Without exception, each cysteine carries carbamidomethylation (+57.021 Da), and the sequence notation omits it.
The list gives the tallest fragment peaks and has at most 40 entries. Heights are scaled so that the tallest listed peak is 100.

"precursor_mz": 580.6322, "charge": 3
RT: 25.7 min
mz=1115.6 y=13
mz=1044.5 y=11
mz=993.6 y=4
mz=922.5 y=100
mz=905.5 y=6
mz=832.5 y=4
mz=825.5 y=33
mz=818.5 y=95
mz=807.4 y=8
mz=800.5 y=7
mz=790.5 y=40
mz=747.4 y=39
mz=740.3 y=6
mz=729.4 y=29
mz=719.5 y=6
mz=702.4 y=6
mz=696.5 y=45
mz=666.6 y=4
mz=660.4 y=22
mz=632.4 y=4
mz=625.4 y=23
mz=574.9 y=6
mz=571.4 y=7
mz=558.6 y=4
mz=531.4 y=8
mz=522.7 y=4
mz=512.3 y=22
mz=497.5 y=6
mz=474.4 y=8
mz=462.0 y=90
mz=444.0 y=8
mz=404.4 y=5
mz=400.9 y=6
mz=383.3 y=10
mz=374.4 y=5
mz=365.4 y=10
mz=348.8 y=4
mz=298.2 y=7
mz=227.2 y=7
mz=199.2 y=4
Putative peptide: RFVAGESAPEAIEHAR (secure)
PTMs: none | Calculated mass: 1738.8751 Da | Bonds covered: 10 of 15 | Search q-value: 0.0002 | Precursor neutral mass: 1738.875 Da
Annotated peaks: y3 (383.3), y4 (512.3), y5 (625.4), y6 (696.5), y6(2+) (348.8), y7 (825.5), y8 (922.5), y8(2+) (462.0), y9 (993.6), y9(2+) (497.5), b4 (474.4), b5 (531.4), b6 (660.4), b7 (747.4), b7(2+) (374.4), b8 (818.5), b10 (1044.5), b11 (1115.6), b11(2+) (558.6), y7-H2O (807.4), y8-NH3 (905.5), b7-H2O (729.4), b8-H2O (800.5), b8-H2O(2+) (400.9), a6 (632.4), b7-H2O(2+) or y3-H2O (365.4), p-H2O(3+) (574.9)

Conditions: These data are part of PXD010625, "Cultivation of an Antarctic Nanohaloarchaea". Sample details: run type: fraction series; organism: Candidatus Nanohaloarchaeum antarcticus with Halorubrum lacusprofundi (enrichment co-culture); material: cells (whole cell protein extract); extract: SDS-PAGE gel slice, in-gel trypsin digest; fraction: gel slice below 52 kDa. The proteins had been digested by trypsin. Instrument for these spectra: Orbitrap Fusion Lumos. Fragments were measured at unit resolution, so match them within 0.5 m/z.